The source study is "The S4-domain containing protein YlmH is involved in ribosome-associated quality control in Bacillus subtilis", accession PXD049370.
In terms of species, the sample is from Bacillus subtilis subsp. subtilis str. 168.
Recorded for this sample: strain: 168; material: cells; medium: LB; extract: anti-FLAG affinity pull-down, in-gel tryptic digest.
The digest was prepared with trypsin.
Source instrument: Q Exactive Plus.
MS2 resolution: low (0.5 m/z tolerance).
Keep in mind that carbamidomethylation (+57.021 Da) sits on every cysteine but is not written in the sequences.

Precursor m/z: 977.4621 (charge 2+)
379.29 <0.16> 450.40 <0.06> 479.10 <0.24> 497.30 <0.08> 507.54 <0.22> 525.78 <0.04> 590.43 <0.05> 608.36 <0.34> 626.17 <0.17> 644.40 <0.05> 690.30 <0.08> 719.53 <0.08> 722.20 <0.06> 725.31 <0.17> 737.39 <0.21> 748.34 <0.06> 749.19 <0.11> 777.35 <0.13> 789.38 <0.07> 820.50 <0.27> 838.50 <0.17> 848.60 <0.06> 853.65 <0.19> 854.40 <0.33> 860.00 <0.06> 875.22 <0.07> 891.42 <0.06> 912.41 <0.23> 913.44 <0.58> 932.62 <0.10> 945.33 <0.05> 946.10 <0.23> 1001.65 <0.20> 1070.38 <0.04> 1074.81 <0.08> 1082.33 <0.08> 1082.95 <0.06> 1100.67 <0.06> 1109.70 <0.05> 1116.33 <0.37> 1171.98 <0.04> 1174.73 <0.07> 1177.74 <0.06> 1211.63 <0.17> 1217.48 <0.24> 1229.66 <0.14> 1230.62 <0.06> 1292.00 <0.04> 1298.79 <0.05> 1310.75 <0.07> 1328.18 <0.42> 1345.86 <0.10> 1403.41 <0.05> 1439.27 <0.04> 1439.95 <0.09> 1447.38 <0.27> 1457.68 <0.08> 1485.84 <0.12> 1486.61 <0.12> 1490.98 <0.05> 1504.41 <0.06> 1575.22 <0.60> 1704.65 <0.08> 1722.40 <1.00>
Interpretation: (+27.99)-GNPTVEVEVYTETGAFGR (prob. 0.90)
Calculated mass: 1952.9116 Da | Error: -1.0 ppm | Matched intensity: 41% | Bonds covered: 11 of 17 | Neutral mass: 1952.910 Da | Order not fixed by the main ion series: G1-V5, F16-R18
Ions assigned: [(379.29, "y3"), (450.40, "y4"), (507.54, "y5"), (608.36, "y6"), (737.39, "y7"), (838.50, "y8"), (1001.65, "y9"), (1100.67, "y10"), (1229.66, "y11"), (1457.68, "y13"), (497.30, "b5"), (626.17, "b6"), (725.31, "b7"), (854.40, "b8"), (1116.33, "b10"), (1217.48, "b11"), (590.43, "y6-H2O"), (1211.63, "y11-H2O"), (1310.75, "y12-H2O"), (479.10, "b5-H2O"), (1486.61, "b14-H2O"), (1704.65, "b16-H2O"), (820.50, "y15-H2O^2 or y8-H2O"), (1230.62, "y11 isotope")]